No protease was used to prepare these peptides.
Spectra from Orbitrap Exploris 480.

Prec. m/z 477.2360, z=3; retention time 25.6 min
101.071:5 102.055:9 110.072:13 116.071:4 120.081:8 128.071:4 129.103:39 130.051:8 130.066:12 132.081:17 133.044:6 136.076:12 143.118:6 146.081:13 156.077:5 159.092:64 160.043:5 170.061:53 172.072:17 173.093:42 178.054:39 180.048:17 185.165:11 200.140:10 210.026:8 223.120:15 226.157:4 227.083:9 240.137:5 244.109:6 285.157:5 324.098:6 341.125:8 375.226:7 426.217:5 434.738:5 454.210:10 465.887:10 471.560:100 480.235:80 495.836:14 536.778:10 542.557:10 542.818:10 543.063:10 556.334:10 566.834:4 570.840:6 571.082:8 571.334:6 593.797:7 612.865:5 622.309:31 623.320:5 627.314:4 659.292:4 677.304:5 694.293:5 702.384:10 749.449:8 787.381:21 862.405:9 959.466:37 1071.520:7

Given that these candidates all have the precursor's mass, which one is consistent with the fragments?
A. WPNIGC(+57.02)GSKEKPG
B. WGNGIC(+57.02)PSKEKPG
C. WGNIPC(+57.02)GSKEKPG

Answer: C (WGNIPC(+57.02)GSKEKPG). b and y ions that find a matching peak: 4 for A, 5 for B and 9 for C.

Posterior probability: 0.99
Marked peaks: y2 = 173.093, y7 = 702.384, y8 = 862.405, y9 = 959.466, y9++ = 480.235, y10++ = 536.778, y11++ = 593.797, y12++ = 622.309, b2 = 244.109, b3-NH3 = 341.125, b4-NH3 = 454.210, p-NH3+++ = 471.560, int. GN = 172.072, int. KP = 226.157, int. GNI = 285.157, immonium E = 102.055, immonium C(cam) = 133.044, immonium W = 159.092